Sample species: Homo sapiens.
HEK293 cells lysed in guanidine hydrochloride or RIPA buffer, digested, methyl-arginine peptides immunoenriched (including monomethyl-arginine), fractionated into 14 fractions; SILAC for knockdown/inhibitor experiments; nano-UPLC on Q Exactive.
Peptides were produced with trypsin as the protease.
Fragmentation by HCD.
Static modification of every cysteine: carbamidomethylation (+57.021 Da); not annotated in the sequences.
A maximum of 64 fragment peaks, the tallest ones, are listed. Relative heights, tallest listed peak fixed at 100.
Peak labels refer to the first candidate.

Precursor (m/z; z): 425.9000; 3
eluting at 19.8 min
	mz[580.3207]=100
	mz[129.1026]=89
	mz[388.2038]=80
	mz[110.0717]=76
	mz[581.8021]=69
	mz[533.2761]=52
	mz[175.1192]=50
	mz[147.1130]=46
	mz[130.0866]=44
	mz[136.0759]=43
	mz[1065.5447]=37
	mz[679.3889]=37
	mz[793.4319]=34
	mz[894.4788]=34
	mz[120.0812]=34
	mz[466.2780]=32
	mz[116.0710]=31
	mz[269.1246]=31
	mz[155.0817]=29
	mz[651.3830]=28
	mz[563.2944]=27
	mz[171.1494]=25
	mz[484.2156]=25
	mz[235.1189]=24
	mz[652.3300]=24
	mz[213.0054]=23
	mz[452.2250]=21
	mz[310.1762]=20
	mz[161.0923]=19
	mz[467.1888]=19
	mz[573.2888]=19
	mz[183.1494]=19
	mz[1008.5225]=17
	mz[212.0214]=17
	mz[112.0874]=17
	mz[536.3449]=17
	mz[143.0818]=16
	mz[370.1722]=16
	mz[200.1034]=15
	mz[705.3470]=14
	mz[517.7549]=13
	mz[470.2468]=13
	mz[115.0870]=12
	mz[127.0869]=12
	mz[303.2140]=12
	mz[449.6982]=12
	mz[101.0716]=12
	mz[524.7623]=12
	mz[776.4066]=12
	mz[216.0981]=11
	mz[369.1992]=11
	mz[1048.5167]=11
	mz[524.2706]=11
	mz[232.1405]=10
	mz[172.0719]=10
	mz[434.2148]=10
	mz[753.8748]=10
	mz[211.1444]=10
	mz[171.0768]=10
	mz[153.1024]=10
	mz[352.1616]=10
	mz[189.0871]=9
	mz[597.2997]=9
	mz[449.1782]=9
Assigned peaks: immonium R-NH3 = 112.09; internal PG-CO = 127.09; y(1)-H2O = 129.10; y(1)-NH3 = 130.09; immonium Y = 136.08; y(1) = 147.11; internal PG = 155.08; internal GN = 172.07; a(2) = 183.15; b(2) = 211.14; internal NT = 216.10; internal PGN = 269.12; y(2) = 303.21; internal PGNT = 370.17; y(10)^3 = 388.20; internal NYR = 434.21; y(3) = 466.28; internal PGNTN = 484.22; y(9)-H2O^2 = 524.27; y(9)-NH3^2 = 524.76; y(9)^2 = 533.28; y(4)-NH3 = 563.29; y(10)-NH3^2 = 573.29; y(4) = 580.32; y(10)^2 = 581.80; b(6) = 597.30; y(5) = 679.39; y(6)-NH3 = 776.41; y(6) = 793.43; y(7) = 894.48; y(8) = 1008.52; y(9)-NH3 = 1048.52; y(9) = 1065.54
First choice: LPGNTNVNYRK (99%)
Mods: none; Mass error: +3.9 ppm; Explained intensity: 62%; Cleavages seen: 10 of 10; Species: Homo sapiens